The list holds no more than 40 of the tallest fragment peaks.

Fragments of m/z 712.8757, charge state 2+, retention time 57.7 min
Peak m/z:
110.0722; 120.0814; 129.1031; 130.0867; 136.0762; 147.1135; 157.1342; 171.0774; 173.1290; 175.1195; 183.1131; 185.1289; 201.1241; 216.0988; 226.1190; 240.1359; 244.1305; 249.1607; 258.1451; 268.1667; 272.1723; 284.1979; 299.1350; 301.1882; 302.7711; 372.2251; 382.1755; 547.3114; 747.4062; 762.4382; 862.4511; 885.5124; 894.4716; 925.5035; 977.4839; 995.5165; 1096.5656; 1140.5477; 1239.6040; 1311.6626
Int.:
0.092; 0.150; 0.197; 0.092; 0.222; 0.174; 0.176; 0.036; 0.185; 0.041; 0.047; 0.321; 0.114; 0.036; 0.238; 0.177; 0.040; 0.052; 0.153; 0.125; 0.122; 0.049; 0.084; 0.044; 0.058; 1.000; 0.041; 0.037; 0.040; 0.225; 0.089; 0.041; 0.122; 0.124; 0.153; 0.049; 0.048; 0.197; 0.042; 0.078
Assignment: ISGATTFDFIPQK (99%)
Modifications: none
Elemental formula: C66H101N15O20
Monoisotopic mass: 1423.7347 Da
Intensity explained: 55%
Bond coverage: 9 of 12
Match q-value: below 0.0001
Precursor neutral mass: 1423.737 Da
Residues whose order the peaks leave open: D8-I10, P11-Q12
Annotation: 120.08 = imm F; 129.10 = y1-18; 130.09 = y1-17; 147.11 = y1; 173.13 = a2; 183.11 = b2-18; 201.12 = b2; 216.10 = int. SGA; 226.12 = int. PQ; 240.14 = b3-18; 258.15 = b3; 372.23 = y3; 747.41 = y6; 894.47 = y7; 995.52 = y8; 1096.57 = y9; 1311.66 = y12

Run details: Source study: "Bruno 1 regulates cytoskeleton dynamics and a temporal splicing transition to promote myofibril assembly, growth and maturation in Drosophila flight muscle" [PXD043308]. Sample organism: Drosophila melanogaster. The protease here was trypsin. Fragmentation by HCD; spectra measured on Q Exactive HF.